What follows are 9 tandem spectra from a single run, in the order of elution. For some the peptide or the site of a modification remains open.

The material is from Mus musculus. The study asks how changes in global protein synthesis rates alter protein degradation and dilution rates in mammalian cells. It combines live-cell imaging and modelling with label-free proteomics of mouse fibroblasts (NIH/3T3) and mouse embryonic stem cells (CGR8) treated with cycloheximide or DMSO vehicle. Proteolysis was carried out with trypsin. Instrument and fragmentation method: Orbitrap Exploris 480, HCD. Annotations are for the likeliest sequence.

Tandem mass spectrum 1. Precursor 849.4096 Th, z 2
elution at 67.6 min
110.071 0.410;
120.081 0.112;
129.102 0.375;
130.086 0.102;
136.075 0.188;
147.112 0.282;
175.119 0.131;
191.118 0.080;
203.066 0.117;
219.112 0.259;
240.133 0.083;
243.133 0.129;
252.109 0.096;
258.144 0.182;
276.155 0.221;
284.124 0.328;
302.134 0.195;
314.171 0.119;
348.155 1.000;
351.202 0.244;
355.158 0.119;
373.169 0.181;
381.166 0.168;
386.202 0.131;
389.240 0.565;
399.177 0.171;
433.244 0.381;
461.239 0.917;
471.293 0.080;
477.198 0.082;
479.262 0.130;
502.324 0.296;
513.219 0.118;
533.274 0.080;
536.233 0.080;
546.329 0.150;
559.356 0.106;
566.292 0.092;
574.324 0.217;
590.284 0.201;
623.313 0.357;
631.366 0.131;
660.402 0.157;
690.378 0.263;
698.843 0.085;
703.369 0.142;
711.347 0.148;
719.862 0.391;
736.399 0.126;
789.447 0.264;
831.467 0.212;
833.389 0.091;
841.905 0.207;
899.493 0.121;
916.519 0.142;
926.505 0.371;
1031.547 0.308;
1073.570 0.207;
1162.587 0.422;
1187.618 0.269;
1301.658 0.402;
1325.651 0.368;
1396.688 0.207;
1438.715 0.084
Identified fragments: 147.112: y1 +K | 559.356: y5 | 660.402: y6 +T | 916.519: y8 +QQ | 1031.547: y9 +D | 1162.587: y10 +M | 1325.651: y11 +Y | 1396.688: y12 +A | 698.843: y12++ | 203.066: b2 +N[+0.9840]S | 302.134: b3 +V | 373.169: b4 +A | 536.233: b5 +Y | 129.102: y1-H2O | 130.086: y1-NH3 | 899.493: y8-NH3 | 284.124: b3-H2O | 355.158: b4-H2O | 240.133: int SVA-H2O | 258.144: int SVA | 386.202: int TGNL | 136.075: Imm-Y
Assignment: N[+0.9840]SVAYMDQQTGNLKK, 0.98

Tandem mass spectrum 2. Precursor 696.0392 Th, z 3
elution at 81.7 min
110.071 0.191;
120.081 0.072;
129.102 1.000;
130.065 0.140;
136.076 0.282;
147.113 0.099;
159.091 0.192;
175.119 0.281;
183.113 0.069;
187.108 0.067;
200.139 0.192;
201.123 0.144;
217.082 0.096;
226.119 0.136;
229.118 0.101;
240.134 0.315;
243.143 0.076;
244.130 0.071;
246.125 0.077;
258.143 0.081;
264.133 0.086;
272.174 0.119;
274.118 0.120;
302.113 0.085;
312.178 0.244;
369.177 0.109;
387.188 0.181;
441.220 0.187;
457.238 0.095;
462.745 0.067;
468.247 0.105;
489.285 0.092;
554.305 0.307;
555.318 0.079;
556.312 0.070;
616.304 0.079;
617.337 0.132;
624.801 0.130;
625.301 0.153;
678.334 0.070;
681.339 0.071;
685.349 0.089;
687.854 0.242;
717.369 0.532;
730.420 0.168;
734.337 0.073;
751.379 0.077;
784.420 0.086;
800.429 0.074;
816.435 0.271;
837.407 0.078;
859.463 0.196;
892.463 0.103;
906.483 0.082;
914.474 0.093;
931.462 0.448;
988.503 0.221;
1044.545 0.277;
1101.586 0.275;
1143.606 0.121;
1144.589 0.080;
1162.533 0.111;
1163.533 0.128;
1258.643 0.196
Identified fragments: 175.119: y1 +R | 312.178: y2 +H | 441.220: y3 +E | 554.305: y4 +I | 717.369: y5 +Y | 816.435: y6 +V | 931.462: y7 +D | 1044.545: y8 +L | 1143.606: y9 +V | 1258.643: y10 +D | 800.429: y13++ +VNK | 914.474: y15++ +EV | 258.143: b2 +EK | 387.188: b3 +E | 240.134: b2-H2O | 369.177: b3-H2O | 468.247: b4-H2O | 462.745: b8-H2O++ | 201.123: int EV-CO | 229.118: int EV | 244.130: int KD | 457.238: int VNKD | 110.071: Imm-H | 136.076: Imm-Y
Assignment: EKEVVNKDVLDVYIEHR with an M+1 precursor, 0.99

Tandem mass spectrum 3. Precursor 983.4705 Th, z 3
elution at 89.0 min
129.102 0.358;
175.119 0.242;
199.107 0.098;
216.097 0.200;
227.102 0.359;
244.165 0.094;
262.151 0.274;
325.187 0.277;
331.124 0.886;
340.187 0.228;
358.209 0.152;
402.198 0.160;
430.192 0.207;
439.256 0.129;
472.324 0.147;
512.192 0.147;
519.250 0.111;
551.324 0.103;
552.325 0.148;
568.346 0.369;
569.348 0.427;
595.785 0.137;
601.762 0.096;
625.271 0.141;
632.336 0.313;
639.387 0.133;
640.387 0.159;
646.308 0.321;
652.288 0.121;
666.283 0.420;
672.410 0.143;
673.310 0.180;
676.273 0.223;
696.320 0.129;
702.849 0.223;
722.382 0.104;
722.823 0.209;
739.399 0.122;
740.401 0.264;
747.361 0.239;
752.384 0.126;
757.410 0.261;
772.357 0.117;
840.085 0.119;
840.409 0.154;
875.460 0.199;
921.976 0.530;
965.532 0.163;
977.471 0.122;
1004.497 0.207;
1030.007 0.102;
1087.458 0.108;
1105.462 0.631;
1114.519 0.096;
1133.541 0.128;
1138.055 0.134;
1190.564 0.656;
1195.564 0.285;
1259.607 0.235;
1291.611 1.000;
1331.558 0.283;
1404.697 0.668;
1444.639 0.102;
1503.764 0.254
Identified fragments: 175.119: y1 +R | 262.151: y2 +S | 519.250: y4 +QE | 632.336: y5 +I | 747.361: y6 +D | 875.460: y7 +K | 1004.497: y8 +E | 1133.541: y9 +E | 1190.564: y10 +G | 595.785: y10++ | 1291.611: y11 +T | 646.308: y11++ | 1404.697: y12 +I | 702.849: y12++ | 1503.764: y13 +V | 752.384: y13++ | 921.976: y16++ +PEL | 1030.007: y18++ +TD | 1138.055: y20++ +SE | 1195.564: y21++ +D | 1259.607: y22++ +K | 216.097: b2 +TN | 331.124: b3 +D | 430.192: b4 +V | 673.310: b6 +KD | 1105.462: b10 | 601.762: b11++ +P | 1331.558: b12 +E | 666.283: b12++ | 1444.639: b13 +L | 722.823: b13++ | 772.357: b14++ +V | 1087.458: b10-H2O | 402.198: a4 | 977.471: prec-NH3+++ | 199.107: int PE-CO | 227.102: int PE | 340.187: int PEL | 439.256: int PELV
Assignment: TNDVKDSETDPELVITGEEKDIQESR with an M+1 precursor, 0.99

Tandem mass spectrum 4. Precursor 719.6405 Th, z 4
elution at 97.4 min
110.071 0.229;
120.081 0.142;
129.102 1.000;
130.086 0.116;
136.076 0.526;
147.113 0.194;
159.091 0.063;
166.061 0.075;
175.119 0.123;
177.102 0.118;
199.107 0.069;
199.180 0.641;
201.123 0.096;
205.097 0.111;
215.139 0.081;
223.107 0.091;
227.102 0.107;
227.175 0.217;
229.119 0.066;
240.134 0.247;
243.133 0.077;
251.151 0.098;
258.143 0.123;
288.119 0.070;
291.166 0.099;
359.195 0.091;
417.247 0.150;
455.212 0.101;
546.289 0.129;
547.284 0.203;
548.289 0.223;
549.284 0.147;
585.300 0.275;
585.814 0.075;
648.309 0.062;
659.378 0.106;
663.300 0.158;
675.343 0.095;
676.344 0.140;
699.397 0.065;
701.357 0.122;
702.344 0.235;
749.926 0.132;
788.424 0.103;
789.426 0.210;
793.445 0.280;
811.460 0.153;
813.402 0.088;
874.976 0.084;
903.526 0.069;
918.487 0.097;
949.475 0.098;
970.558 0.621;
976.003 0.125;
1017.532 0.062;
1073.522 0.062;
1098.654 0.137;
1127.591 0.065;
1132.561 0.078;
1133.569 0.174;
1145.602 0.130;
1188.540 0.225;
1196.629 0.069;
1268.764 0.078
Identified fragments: 147.113: y1 +K | 417.247: y4 +GNV | 546.289: y5 +E | 659.378: y6 +L | 970.558: y9 +PTL | 1098.654: y10 +K | 1268.764: y12 +GL | 699.397: y13++ +E | 749.926: y14++ +T | 793.445: y15++ +S | 874.976: y16++ +Y | 918.487: y17++ +S | 976.003: y18++ +D | 1145.602: y21++ +PEI | 227.175: b2 +II | 811.460: b7 | 129.102: y1-H2O | 130.086: y1-NH3 | 199.180: a2 | 288.119: int TEG | 359.195: int EKT | 455.212: int PEID | 136.076: Imm-Y
Assignment: IIEKTPEIDSYSTEGLKPTLLEGNVK with an M+1 precursor, 0.99

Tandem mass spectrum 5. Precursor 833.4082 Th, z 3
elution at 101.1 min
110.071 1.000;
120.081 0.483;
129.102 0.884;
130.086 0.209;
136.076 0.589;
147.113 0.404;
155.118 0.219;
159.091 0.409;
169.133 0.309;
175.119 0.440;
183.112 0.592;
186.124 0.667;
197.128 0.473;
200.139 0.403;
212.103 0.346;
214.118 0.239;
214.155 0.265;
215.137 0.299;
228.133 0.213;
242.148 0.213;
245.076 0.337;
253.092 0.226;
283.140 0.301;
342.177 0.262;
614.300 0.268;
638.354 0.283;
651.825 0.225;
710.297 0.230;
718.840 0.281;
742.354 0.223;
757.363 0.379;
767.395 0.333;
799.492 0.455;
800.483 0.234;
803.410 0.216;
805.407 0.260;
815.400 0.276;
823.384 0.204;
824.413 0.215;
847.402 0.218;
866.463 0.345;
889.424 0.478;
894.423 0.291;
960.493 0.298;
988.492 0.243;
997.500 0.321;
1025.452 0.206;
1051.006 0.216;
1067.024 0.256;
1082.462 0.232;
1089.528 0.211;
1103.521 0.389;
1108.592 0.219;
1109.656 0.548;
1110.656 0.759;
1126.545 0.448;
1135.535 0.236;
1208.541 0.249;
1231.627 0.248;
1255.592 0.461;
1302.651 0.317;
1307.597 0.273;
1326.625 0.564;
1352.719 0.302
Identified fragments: 175.119: y1 +R | 614.300: y5 | 742.354: y6 +Q | 889.424: y7 +F | 988.492: y8 +V | 1103.521: y9 +D | 1231.627: y10 +K | 1302.651: y11 +A | 651.825: y11++ | 1067.024: y19++ | 1135.535: y20++ +H | 757.363: y20+++ | 228.133: b2 +NI | 1082.462: b10 | 1126.545: y20-H2O++ | 200.139: a2 | 110.071: Imm-H | 120.081: Imm-F
Assignment: NIHDTSDLDAIAKDVFQHSQSR with an M+1 precursor, 0.99

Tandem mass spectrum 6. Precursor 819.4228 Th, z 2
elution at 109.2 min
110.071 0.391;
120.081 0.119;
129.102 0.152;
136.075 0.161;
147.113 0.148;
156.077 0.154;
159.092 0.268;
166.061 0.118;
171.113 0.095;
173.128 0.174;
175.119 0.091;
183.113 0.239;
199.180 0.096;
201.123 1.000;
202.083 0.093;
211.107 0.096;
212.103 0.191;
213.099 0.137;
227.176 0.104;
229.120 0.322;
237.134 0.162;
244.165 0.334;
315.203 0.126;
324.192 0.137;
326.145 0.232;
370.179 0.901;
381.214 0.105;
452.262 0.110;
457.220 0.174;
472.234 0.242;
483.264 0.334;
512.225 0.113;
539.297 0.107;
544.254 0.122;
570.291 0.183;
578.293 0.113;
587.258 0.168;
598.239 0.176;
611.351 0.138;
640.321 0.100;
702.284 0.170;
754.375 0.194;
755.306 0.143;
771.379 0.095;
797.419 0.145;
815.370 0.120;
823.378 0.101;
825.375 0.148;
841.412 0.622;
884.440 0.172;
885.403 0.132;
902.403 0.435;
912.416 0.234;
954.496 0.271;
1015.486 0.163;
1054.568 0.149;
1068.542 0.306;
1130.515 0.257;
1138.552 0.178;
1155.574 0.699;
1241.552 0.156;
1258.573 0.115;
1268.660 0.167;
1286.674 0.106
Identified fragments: 147.113: y1 +K | 244.165: y2 +P | 315.203: y3 +A | 452.262: y4 +H | 539.297: y5 +S | 754.375: y7 +NT | 841.412: y8 +S | 954.496: y9 +L | 1068.542: y10 +N | 1155.574: y11 +S | 578.293: y11++ | 1268.660: y12 +L | 370.179: b3 +C[+39.9949]IL | 483.264: b4 +L | 570.291: b5 +S | 797.419: b7 +NL | 129.102: y1-H2O | 1138.552: y11-NH3 | 173.128: int LS-CO | 183.113: int LS-H2O | 199.180: int IL-CO | 201.123: int LS | 202.083: int SN | 227.176: int IL | 326.145: int TSH | 110.071: Imm-H
Assignment: C[+39.9949]ILLSNLSNTSHAPK, 0.70; alternatively anything else, 0.30

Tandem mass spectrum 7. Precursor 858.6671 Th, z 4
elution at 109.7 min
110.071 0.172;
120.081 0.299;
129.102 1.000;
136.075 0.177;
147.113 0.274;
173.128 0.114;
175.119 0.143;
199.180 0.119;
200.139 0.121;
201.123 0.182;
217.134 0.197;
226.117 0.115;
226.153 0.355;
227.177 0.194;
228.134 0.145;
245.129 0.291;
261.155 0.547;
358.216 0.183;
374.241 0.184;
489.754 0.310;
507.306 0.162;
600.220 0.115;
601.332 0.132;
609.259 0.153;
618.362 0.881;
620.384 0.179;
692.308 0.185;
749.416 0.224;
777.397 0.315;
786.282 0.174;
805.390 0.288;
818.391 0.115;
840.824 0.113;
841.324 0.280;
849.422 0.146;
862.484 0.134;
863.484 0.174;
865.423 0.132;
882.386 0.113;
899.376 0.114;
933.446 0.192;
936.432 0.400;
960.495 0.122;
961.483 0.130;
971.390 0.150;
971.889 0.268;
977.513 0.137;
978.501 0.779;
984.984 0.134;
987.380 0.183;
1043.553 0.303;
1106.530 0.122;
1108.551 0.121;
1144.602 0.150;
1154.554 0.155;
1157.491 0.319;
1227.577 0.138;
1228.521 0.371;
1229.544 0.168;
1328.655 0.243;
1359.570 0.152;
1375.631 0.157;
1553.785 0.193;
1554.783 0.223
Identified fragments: 147.113: y1 +K | 261.155: y2 +N | 374.241: y3 +I | 618.362: y5 +PF | 862.484: y7 +LM | 977.513: y8 +D | 1108.551: y9 +M | 1553.785: y13 | 777.397: y13++ | 507.306: b4 | 620.384: b5 +L | 978.501: b8 +END | 489.754: b8++ | 882.386: b16++ | 818.391: b22+++ | 129.102: y1-H2O | 601.332: y5-NH3 | 960.495: b8-H2O | 961.483: b8-NH3 | 200.139: int IN-CO | 217.134: int PF-CO | 226.153: int PK | 228.134: int IN | 245.129: int PF | 692.308: int PKGYMD | 110.071: Imm-H | 120.081: Imm-F | 136.075: Imm-Y | 863.484: y7 isotope | 1554.783: y13 isotope
Assignment: IKQHLENDPGSNEDADIPKGYMDLMPFINK with an M+2 precursor, 0.95

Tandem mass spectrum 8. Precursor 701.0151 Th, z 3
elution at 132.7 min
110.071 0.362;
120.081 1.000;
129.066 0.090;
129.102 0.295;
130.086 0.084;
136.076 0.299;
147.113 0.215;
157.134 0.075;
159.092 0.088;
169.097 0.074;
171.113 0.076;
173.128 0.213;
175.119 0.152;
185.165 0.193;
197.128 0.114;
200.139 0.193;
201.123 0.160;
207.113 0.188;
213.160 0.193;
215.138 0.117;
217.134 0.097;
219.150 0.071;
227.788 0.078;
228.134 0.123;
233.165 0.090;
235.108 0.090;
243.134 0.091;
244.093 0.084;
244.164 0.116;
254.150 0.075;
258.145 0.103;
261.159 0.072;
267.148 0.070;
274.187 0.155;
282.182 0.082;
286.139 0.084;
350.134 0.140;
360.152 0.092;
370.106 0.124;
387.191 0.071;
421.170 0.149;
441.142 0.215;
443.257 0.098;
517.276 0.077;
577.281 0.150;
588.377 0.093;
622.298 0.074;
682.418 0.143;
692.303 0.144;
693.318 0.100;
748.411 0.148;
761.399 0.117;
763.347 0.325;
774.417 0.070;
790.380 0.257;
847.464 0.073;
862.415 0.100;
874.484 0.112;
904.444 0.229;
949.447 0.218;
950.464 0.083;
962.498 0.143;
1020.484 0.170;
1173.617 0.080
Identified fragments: 147.113: y1 +K | 588.377: y6 | 748.411: y7 +C[+57.0215] | 847.464: y8 +V | 962.498: y9 +D | 235.108: b2 +SF | 350.134: b3 +D | 421.170: b4 +A | 129.102: y1-H2O | 130.086: y1-NH3 | 200.139: y2-H2O | 201.123: y2-NH3 | 207.113: a2 | 286.139: int DAV | 120.081: Imm-F
Assignment: SFDAVFLDPFDVC[+57.0215]GLTVAK, 0.90

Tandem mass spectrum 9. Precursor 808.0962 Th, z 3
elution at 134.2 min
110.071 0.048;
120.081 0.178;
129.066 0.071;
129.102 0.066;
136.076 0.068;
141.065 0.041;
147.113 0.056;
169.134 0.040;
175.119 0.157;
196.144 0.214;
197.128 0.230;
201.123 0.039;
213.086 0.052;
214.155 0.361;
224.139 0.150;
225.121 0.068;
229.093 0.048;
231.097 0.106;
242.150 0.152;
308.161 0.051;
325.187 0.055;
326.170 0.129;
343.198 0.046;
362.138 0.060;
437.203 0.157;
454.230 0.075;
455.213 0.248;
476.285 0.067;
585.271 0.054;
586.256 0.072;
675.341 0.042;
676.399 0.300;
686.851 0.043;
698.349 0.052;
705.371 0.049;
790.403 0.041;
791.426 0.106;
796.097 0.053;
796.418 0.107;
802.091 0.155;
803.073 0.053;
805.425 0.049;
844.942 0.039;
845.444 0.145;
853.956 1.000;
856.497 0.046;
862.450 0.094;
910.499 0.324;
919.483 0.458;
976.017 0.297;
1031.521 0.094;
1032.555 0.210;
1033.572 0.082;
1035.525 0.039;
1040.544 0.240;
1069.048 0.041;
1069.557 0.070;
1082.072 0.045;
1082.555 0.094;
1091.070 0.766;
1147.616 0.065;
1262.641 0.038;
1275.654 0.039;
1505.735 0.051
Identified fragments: none
Assignment: unassigned